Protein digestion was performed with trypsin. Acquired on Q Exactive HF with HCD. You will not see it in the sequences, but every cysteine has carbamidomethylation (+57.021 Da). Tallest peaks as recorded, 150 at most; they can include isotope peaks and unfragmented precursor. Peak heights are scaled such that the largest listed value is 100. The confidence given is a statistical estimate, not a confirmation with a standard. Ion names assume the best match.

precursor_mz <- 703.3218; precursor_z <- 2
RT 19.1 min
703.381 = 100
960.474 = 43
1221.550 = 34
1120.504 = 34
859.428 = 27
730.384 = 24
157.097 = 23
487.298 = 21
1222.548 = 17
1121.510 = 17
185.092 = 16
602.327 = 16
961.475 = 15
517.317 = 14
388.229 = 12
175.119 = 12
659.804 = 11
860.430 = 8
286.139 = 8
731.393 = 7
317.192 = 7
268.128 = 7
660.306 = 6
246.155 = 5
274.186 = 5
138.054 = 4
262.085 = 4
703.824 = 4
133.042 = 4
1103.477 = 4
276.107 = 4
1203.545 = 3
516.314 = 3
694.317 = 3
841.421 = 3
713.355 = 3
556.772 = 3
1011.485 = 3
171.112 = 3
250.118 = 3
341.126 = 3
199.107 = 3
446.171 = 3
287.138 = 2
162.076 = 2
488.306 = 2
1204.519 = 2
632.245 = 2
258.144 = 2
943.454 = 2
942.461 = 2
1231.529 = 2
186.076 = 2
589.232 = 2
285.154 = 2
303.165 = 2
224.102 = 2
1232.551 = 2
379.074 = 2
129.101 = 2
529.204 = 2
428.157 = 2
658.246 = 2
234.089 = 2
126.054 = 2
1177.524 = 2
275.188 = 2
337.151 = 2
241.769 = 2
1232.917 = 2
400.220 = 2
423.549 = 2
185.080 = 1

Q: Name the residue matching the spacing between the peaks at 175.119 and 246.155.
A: The match is alanine (A): gap 71.036, residue mass 71.037.

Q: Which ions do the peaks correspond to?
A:
- 175.119: y1 +R
- 246.155: y2 +A
- 317.192: y3 +A
- 388.229: y4 +A
- 487.298: y5 +V
- 602.327: y6 +D
- 730.384: y7 +Q
- 859.428: y8 +E
- 960.474: y9 +T
- 1120.504: y10 +C
- 1221.550: y11 +T
- 659.804: y12 2+ +P
- 185.092: b2 +SP
- 286.139: b3 +T
- 446.171: b4 +C
- 1231.529: b12
- 713.355: y7-NH3
- 841.421: y8-H2O
- 942.461: y9-H2O
- 943.454: y9-NH3
- 1103.477: y10-NH3
- 1203.545: y11-H2O
- 1204.519: y11-NH3
- 268.128: b3-H2O
- 428.157: b4-H2O
- 529.204: b5-H2O
- 658.246: b6-H2O
- 157.097: a2
- 258.144: a3
- 694.317: parent-H2O 2+
- 171.112: int(VA)
- 199.107: int(PT)
- 234.089: int(TC-CO)
- 262.085: int(TC)
- 589.232: int(PTCTE)
- 133.042: immonium C(cam)
- 488.306: y5 M+1
- 660.306: y12 2+ M+1
- 731.393: y7 M+1
- 860.430: y8 M+1
- 961.475: y9 M+1
- 1121.510: y10 M+1
- 1222.548: y11 M+1

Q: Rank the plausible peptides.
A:
  SPTCTEQDVAAAR | confident, 99%

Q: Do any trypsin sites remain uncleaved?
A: Missed sites: 0.